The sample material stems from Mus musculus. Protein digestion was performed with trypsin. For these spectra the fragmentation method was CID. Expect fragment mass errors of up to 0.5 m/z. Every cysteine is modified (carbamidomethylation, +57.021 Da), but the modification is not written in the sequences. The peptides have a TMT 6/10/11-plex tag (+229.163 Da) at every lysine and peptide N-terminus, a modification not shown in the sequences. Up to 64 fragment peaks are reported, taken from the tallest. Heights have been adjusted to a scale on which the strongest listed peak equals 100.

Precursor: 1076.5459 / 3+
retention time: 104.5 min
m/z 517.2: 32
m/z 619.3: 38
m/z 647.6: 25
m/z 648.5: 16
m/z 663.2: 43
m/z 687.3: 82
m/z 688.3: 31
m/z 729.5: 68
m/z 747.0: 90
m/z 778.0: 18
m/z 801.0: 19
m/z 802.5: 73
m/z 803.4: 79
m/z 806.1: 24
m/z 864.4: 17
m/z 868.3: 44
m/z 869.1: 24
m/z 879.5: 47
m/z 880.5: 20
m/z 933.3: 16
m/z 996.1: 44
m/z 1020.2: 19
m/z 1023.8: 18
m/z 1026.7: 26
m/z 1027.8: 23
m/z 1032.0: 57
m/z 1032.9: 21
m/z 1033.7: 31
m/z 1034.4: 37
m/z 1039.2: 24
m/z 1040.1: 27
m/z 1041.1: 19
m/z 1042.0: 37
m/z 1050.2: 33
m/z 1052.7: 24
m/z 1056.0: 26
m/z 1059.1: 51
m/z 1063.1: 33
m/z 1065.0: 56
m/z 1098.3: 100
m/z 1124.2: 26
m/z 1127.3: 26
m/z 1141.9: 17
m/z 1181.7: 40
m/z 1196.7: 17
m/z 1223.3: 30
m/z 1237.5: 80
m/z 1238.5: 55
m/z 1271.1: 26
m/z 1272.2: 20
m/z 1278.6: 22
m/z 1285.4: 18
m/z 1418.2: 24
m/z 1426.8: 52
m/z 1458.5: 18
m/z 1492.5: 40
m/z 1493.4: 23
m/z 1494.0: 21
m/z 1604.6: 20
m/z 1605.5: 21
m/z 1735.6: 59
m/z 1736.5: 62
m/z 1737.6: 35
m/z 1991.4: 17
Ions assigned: 687.3 y4 | 1237.5 y9 | 619.3 y9 2+ | 1492.5 y12 +PAS | 747.0 y12 2+ | 1223.3 b8 | 647.6 b9 2+ +A | 1604.6 b11 +YF | 1735.6 b12 +M | 868.3 b12 2+ | 996.1 b15 2+ +PAS | 1271.1 b20 2+ | 1426.8 b23 2+ +PDV | 688.3 y4 isotope | 1238.5 y9 isotope | 1493.4 y12 isotope | 1605.5 b11 isotope | 1736.5 b12 isotope
ID: TPM(ox)EIFVCAYFMPASPNPELPDVK
Certainty: leaning
Runners-up: TPMEIFVCAYFM(ox)PASPNPELPDVK (doubtful)
From protein: Vitamin D-binding protein (GC, Q3MHN5)
Position in protein: 303-326
Neutral mass: 3226.616 Da